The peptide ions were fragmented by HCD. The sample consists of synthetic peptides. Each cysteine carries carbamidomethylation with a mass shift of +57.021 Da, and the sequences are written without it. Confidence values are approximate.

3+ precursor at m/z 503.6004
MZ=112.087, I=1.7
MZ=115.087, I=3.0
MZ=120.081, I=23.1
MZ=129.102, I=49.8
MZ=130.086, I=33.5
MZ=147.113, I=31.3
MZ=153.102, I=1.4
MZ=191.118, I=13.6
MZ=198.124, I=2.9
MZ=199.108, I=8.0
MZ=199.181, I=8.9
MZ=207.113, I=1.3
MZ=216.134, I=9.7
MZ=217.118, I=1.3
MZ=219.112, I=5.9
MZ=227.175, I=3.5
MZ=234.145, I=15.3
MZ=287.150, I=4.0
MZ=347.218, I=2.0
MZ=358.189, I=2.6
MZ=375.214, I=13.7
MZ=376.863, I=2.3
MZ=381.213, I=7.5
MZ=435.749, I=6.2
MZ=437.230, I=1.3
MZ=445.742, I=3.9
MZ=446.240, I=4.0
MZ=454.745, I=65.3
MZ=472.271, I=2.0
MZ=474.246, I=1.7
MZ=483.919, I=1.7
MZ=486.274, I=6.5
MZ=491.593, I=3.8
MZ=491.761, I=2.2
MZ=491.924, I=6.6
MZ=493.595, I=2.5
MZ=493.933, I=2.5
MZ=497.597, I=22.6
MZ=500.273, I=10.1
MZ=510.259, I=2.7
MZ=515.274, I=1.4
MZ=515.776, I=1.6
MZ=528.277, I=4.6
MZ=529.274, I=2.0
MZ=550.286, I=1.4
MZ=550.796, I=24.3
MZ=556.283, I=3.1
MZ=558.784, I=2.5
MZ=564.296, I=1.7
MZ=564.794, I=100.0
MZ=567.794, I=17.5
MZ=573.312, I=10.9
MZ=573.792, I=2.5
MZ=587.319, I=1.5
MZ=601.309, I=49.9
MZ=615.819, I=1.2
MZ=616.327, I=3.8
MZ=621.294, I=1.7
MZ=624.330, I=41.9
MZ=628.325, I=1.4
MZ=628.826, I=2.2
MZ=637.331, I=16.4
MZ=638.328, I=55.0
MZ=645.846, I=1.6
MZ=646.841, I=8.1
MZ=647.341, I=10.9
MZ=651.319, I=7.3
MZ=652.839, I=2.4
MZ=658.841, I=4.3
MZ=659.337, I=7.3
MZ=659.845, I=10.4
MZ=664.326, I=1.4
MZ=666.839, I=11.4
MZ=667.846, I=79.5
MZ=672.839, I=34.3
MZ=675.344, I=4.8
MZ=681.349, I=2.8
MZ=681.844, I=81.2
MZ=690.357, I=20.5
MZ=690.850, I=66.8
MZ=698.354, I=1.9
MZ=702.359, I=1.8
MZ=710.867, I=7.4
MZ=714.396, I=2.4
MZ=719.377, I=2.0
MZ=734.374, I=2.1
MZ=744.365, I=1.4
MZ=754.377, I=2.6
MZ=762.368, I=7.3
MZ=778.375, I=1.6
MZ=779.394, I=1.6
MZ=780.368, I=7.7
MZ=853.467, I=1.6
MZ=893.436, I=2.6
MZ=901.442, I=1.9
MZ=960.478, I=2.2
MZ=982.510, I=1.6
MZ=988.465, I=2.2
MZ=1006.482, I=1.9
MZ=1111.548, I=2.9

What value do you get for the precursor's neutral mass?
Take the m/z, subtract 1.00728, multiply what remains by 3, and you get 1507.779 Da.

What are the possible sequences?
AFRPELREEFSK (99%)

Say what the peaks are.
112.09 immonium R-NH3; 120.08 immonium F; 129.10 y(1)-H2O; 130.09 y(1)-NH3; 147.11 y(1); 191.12 a(2); 216.13 y(2)-H2O; 217.12 y(2)-NH3; 219.11 b(2); 234.15 y(2); 347.22 a(3); 358.19 b(3)-NH3; 375.21 b(3); 381.21 y(3); 435.75 b(7) 2+; 445.74 y(7)-H2O 2+; 446.24 y(7)-H2O 2+ 13C; 454.75 y(7) 2+; 472.27 b(4); 491.76 b(8)-NH3 2+; 497.60 p-H2O 3+; 500.27 b(8) 2+; 510.26 y(4); 528.28 internal-ELRE; 556.28 b(9)-NH3 2+; 558.78 y(9)-H2O 2+; 564.79 b(9) 2+; 567.79 y(9) 2+; 573.31 a(5); 601.31 b(5); 621.29 y(5)-H2O; 637.33 y(10)-NH3 2+; 638.33 b(10) 2+; 645.85 y(10) 2+; 672.84 b(11)-H2O 2+; 681.84 b(11) 2+; 710.87 y(11)-NH3 2+; 714.40 b(6); 719.38 y(11) 2+; 754.38 internal-PELREE; 778.38 y(6)-NH3; 853.47 b(7)-NH3; 982.51 b(8)-NH3; 1111.55 b(9)-NH3

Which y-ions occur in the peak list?
y1, y2, y3, y4, y7, y9, y10 and y11.

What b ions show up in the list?
b2, b3, b4, b5, b6, b7, b8, b9, b10 and b11.